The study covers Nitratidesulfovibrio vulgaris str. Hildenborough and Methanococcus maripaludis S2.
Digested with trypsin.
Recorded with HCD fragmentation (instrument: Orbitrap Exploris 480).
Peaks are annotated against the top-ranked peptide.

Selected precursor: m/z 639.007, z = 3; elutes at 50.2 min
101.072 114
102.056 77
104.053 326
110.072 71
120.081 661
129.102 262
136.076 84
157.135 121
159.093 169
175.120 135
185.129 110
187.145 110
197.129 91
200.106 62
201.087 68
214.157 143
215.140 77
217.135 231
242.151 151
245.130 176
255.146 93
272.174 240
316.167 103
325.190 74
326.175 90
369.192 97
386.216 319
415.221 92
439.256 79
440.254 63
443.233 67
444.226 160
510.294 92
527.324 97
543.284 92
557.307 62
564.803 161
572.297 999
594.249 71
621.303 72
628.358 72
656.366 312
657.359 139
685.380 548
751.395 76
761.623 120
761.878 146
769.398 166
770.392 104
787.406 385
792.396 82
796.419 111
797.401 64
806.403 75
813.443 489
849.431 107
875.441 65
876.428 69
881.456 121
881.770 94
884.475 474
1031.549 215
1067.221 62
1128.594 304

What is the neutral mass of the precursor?
(m/z − 1.00728) × 3 = 1913.999 Da.

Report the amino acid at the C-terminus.
Arginine (R).

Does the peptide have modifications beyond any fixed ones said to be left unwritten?
No modification to report.

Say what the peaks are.
y1 175.120, y2 272.174, y3 386.216, y4 572.297, y5 685.380, y6 813.443, y7 884.475, y8 1031.549, y9 1128.594, y9++ 564.803, b2 242.151, b5 527.324, b6 656.366, b7 787.406, y2-NH3 255.146, y3-NH3 369.192, y6-NH3 796.419, b3-H2O 325.190, b3-NH3 326.175, b4-NH3 439.256, b5-NH3 510.294, b7-H2O 769.398, a1 101.072, a2 214.157, int(LA-CO) 157.135, int(LA) 185.129, int(IT-CO) 187.145, int(IT-H2O) 197.129, int(AQ) 200.106, int(AE) 201.087, int(IT) 215.140, int(PF-CO) 217.135, int(PF) 245.130, int(PFA) 316.167, int(TLAE) 415.221, int(PFAQ) 444.226, int(PFAQL) 557.307, imm. E 102.056, imm. M 104.053, imm. F 120.081, imm. W 159.093

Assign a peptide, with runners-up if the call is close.
QITLAEMPFAQLWNPR
Est. probability: 99%

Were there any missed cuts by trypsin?
No missed sites.

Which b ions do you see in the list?
b2, b5, b6 and b7.

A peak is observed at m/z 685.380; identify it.
m/z 685.380 is y5: the last 5 residues (LWNPR), charge 1+.